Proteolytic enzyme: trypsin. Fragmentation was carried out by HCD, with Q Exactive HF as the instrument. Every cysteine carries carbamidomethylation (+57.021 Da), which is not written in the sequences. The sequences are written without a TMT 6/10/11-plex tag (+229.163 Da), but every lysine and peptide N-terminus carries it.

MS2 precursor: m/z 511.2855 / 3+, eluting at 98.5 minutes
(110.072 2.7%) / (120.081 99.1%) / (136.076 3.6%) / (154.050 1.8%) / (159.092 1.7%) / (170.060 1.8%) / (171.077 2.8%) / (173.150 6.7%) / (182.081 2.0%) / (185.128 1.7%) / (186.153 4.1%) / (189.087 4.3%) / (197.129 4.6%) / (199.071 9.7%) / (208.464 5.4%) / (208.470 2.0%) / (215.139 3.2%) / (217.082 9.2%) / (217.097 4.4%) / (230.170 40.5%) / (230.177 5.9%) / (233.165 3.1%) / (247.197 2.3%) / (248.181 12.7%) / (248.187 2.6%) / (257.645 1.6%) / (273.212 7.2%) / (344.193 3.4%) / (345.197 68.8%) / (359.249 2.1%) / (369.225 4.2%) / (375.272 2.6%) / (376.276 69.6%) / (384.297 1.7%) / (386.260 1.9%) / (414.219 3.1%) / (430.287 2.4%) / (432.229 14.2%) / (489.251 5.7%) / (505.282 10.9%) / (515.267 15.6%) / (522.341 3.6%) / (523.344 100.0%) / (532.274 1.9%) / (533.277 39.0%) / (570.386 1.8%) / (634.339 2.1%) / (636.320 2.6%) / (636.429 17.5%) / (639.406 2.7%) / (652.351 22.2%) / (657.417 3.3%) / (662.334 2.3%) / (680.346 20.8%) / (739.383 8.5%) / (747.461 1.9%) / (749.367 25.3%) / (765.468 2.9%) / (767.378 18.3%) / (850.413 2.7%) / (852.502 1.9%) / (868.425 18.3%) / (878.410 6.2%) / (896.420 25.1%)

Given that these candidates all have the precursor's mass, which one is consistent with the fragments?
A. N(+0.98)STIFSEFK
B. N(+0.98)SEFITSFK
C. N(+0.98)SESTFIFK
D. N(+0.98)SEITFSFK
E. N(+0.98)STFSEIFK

E, i.e. N(+0.98)STFSEIFK.

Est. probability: 0.99
Fragment ions: y2 (523.344); imm(F) (120.081); y1 (376.276); b1 (345.197); cleaved tag (230.170); b3 (533.277); b5-H2O (749.367); b6 (896.420); a4 (652.351); b4 (680.346); b5 (767.378); a6 (868.425); y3 (636.429); b3-H2O (515.267); b2 (432.229); parent-H2O(3+) (505.282); internal SE-H2O (199.071); internal SE (217.082); a5 (739.383); b6-H2O (878.410); internal ST (189.087); b2-H2O (414.219); y4 (765.468); internal ST-H2O (171.077); b4-H2O (662.334); y1-NH3 (359.249); y5 (852.502); y4-H2O (747.461)